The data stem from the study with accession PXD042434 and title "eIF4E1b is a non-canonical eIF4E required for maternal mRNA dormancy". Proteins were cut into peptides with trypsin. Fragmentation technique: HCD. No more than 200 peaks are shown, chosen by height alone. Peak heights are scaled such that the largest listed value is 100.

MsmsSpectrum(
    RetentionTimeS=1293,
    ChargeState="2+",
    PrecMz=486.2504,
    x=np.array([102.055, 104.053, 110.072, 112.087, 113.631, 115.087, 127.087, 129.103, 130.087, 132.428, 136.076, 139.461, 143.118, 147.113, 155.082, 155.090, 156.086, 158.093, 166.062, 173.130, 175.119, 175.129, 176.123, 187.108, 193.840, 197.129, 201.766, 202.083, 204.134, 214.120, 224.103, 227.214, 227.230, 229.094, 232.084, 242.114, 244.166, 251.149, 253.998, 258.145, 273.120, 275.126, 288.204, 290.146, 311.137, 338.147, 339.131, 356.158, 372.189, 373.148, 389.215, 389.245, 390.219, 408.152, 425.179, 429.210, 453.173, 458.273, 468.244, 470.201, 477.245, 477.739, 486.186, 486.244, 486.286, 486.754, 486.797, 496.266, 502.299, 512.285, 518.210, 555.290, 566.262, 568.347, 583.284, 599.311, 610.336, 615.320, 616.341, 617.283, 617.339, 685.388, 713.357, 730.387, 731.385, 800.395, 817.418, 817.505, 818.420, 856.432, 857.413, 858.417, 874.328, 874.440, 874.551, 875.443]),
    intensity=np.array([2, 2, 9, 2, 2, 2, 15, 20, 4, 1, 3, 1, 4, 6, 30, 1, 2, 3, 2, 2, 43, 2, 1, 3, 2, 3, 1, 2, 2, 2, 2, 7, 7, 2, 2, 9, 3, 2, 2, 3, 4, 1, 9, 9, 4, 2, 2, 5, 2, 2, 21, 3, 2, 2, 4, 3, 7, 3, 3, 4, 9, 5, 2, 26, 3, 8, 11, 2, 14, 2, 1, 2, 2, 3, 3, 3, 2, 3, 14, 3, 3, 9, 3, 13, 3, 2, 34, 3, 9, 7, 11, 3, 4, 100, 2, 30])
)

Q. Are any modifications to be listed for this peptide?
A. No modification to report.

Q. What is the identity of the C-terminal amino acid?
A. R, that is, arginine.

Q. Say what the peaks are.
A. 175.119: y1, 290.146: y2, 389.215: y3, 502.299: y4, 616.341: y5, 730.387: y6, 817.418: y7, 874.440: y8, 155.082: b2, 242.114: b3, 356.158: b4, 470.201: b5, 583.284: b6, 158.093: y1-NH3, 273.120: y2-NH3, 372.189: y3-NH3, 599.311: y5-NH3, 713.357: y6-NH3, 800.395: y7-NH3, 856.432: y8-H2O, 857.413: y8-NH3, 429.210: y8-NH3^2, 224.103: b3-H2O, 338.147: b4-H2O, 339.131: b4-NH3, 453.173: b5-NH3, 566.262: b6-NH3, 127.087: a2, 214.120: a3, 555.290: a6, 477.245: parent-H2O^2, 477.739: parent-NH3^2, 202.083: internal SN, 229.094: internal NN, 373.148: internal GSNN, 112.087: immonium R-NH3, 156.086: b2 M+1, 176.123: y1 M+1, 390.219: y3 M+1, 617.339: y5 M+1, 731.385: y6 M+1, 818.420: y7 M+1, 858.417: y8-NH3 M+1, 875.443: y8 M+1

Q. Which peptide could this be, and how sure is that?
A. {"PGSNNIVDR": 0.99}

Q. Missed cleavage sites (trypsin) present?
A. Count: 0.